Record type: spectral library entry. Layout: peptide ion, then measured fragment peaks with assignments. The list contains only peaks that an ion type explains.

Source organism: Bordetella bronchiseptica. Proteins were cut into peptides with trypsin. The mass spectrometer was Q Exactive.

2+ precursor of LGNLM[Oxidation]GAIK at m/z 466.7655
[129.10, 1000] y1-H2O
[130.09, 371] y1-NH3
[143.12, 517] a2
[147.11, 729] y1
[171.11, 646] b2
[260.20, 225] y2
[285.16, 263] b3
[388.25, 245] y4
[471.29, 222] y5-CH4SO
[535.29, 421] y5
[584.37, 176] y6-CH4SO
[755.44, 551] y8-CH4SO
[802.40, 170] y8-NH3
[819.44, 487] y8
ID confidence: confident, 99%

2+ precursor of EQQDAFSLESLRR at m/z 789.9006
[101.07, 272] imm. Q
[102.06, 243] a1
[112.09, 182] imm. R-NH3
[120.08, 183] imm. F
[158.09, 143] y1-NH3
[175.12, 1000] y1
[240.10, 375] b2-H2O
[258.11, 227] b2
[315.13, 93] internal QDA
[368.16, 127] b3-H2O
[483.18, 262] b4-H2O
[514.31, 104] y4-NH3
[531.34, 151] y4
[539.80, 581] y9++
[554.22, 105] b5-H2O
[725.37, 111] y12++
[780.89, 447] precursor-H2O++
[843.46, 286] y7-NH3
[901.40, 123] b8-H2O
[990.54, 130] y8-NH3
[1176.61, 119] y10-NH3
ID confidence: confident, 99%

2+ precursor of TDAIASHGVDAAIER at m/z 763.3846
[110.07, 374] imm. H
[112.09, 37] imm. R-NH3
[157.13, 92] internal AI-CO
[158.09, 49] y1-NH3
[175.12, 366] y1
[185.13, 106] internal AI
[187.07, 31] internal DA
[189.09, 82] a2
[195.09, 48] internal HG
[197.10, 44] internal SH-CO
[217.08, 691] b2
[225.10, 85] internal SH
[256.16, 36] internal AIA
[260.12, 42] a3
[270.11, 35] b3-H2O
[287.13, 58] y2-NH3
[288.12, 1000] b3
[300.16, 47] internal DAI
[304.16, 51] y2
[373.21, 129] a4
[400.22, 29] y3-NH3
[401.21, 111] b4
[417.25, 69] y3
[472.24, 37] b5
[484.25, 102] y9++
[488.28, 40] y4
[527.77, 68] y10++
[559.32, 380] y5
[563.29, 68] y11++
[619.83, 30] y12++
[655.35, 44] y13++
[668.34, 50] a7
[674.35, 145] y6
[678.32, 35] b7-H2O
[696.33, 35] b7
[753.35, 44] b8
[754.38, 35] precursor-H2O++
[773.41, 91] y7
[830.44, 605] y8
[967.49, 341] y9
[1036.51, 33] y10-H2O
[1054.53, 416] y10
[1107.55, 29] y11-H2O
[1125.56, 486] y11
[1238.65, 43] y12
[1309.69, 28] y13
ID confidence: confident, 99%

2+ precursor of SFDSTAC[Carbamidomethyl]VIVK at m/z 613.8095
[120.08, 443] imm. F
[129.10, 306] y1-H2O
[130.09, 161] y1-NH3
[133.04, 33] imm. C(cam)
[147.11, 278] y1
[185.17, 51] internal VI-CO
[207.11, 1000] a2
[213.16, 26] internal VI
[235.11, 195] b2
[246.18, 106] y2
[260.11, 41] internal C[Carbamidomethyl]V
[263.10, 67] internal FD
[331.14, 42] internal AC[Carbamidomethyl]V
[350.13, 67] b3
[359.27, 31] y3
[458.34, 43] y4
[561.29, 30] y10-H2O++
[618.37, 33] y5
[689.40, 45] y6
[790.45, 47] y7
[877.48, 62] y8
[992.50, 96] y9
ID confidence: confident, 99%